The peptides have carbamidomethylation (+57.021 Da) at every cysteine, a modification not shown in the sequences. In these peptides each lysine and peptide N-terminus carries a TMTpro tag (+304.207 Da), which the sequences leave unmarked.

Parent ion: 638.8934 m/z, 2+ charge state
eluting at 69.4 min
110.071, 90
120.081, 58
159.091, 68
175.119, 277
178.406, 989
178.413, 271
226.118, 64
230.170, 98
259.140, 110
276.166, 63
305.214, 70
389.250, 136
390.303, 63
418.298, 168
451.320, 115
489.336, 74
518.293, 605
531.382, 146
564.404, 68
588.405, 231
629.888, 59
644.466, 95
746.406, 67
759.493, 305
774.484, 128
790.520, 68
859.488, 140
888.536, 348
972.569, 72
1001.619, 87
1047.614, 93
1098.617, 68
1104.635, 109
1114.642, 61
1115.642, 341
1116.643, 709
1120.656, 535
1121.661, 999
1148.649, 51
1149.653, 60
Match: LLLDEITR (0.99)
Formula: C51[13C]7H102N12[15N]2O17
Explained intensity: 34%
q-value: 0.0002
Protein match: E3 ubiquitin-protein ligase RNF213 (RNF213, Q63HN8)
Position in protein: 2720-2727
Species: Homo sapiens
Stretches of unproven order: none
Identified fragments:
| m/z | ion |
|---|---|
| 175.119 | y1+ |
| 259.140 | y2-NH3+ |
| 276.166 | y2+ |
| 305.214 | intact tag |
| 389.250 | y3+ |
| 390.303 | a1+ |
| 418.298 | b1+ |
| 518.293 | y4+ |
| 531.382 | b2+ |
| 629.888 | prec-H2O++ |
| 644.466 | b3+ |
| 746.406 | y6+ |
| 759.493 | b4+ |
| 859.488 | y7+ |
| 888.536 | b5+ |
| 1001.619 | b6+ |

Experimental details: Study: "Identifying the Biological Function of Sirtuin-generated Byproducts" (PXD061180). Species: Homo sapiens. Sample conditions: strain: HCT116; material: cell lysate; extract: soluble fraction after 48-58 °C heat gradient; multiplexed treatments: water control, O-acetyl-ADP-ribose, ADP-ribose, nicotinamide, NAD, AMP (1 mM each). Proteins were cut into peptides with trypsin. The spectra come from Orbitrap Fusion Lumos, and fragmentation was by HCD.